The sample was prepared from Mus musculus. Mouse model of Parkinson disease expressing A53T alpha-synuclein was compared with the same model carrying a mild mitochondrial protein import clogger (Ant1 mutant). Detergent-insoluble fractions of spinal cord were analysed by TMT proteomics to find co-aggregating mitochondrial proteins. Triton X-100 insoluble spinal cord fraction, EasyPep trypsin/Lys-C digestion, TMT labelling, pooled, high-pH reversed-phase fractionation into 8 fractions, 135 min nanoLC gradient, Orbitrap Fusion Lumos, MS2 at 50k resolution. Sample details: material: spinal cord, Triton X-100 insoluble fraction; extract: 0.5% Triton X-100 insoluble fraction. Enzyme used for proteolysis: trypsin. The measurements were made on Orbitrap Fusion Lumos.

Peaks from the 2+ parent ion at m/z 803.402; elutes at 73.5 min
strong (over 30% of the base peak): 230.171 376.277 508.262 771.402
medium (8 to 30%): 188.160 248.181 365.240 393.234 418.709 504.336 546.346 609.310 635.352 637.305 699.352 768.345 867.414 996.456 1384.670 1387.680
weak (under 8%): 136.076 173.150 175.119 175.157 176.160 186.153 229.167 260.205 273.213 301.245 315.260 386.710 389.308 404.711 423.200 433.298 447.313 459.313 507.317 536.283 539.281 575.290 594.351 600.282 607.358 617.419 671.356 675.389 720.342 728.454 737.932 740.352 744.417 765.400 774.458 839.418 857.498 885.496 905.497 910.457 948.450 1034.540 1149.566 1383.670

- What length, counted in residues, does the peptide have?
  A total of 9 residues.

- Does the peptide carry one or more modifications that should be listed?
  Yes, it is modified: a TMT 6/10/11-plex tag on the N-terminus, oxidation on M8 and a TMT 6/10/11-plex tag on K9.

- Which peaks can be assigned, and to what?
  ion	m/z
y1	376.277
b1	393.234
b2	508.262
b3	637.305
b4	768.345
b5	867.414
b6	996.456
y2-CH4SO	459.313
y3-CH4SO	546.346
y4-CH4SO	675.389
y5-CH4SO	774.458
y6-CH4SO	905.497
y7-CH4SO	1034.540
y8-CH4SO	1149.566
a1	365.240
a3	609.310
a4	740.352
a5	839.418
prec-CH4SO²⁺	771.402
Imm-Y	136.076
intact tag	230.171

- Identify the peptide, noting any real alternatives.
  [+229.1629]-YDEMVESM[+15.9949]K[+229.1629]
Assignment confidence: good, 95%